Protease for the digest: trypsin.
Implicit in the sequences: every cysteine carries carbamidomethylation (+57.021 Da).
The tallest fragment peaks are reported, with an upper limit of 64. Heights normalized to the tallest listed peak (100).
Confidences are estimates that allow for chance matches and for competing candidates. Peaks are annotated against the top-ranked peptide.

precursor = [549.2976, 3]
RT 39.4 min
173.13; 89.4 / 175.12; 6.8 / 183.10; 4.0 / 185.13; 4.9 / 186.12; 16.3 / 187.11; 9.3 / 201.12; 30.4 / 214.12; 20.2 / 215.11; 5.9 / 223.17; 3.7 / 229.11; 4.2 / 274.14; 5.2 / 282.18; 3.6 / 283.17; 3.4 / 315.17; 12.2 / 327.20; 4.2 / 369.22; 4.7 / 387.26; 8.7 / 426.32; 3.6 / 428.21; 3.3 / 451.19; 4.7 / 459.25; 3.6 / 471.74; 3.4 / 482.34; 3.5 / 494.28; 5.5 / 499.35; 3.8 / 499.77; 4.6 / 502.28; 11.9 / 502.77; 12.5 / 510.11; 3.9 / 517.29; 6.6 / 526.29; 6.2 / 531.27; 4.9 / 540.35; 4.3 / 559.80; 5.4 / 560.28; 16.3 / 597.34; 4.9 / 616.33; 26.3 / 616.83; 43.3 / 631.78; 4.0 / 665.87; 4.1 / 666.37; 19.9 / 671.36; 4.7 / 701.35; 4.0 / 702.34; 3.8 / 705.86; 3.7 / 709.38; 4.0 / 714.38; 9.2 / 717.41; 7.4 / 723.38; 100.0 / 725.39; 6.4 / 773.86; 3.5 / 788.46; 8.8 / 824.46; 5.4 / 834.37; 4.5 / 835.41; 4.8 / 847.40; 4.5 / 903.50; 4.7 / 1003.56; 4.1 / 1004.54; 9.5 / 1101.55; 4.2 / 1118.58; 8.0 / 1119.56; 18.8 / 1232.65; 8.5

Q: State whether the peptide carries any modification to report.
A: Yes, it is modified: deamidation on N8.

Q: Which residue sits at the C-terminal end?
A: R, arginine.

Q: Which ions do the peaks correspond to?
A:
173.13 → a2
175.12 → y1
186.12 → int(VN-CO)
201.12 → b2
214.12 → int(VN)
315.17 → b3
327.20 → int(NVI)
502.77 → y9^2
560.28 → y10^2
616.83 → y11^2
666.37 → y12^2
714.38 → y13-H2O^2
723.38 → y13^2
725.39 → b7-H2O
788.46 → y7
903.50 → y8
1004.54 → y9
1101.55 → y10-H2O
1119.56 → y10
1232.65 → y11

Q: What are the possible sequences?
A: TVNVIDTN(deam)ASKDIVR
Probability: 98%

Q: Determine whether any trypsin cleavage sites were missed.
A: The number of missed sites is 1: after K11.

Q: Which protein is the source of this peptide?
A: pyruvate carboxylase (TGME49_284190, S8F846), residues 1299 to 1313.

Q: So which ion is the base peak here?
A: The ion observed at m/z 723.38 is y13^2. It represents the last 13 residues (NVIDTNASKDIVR), charge 2+.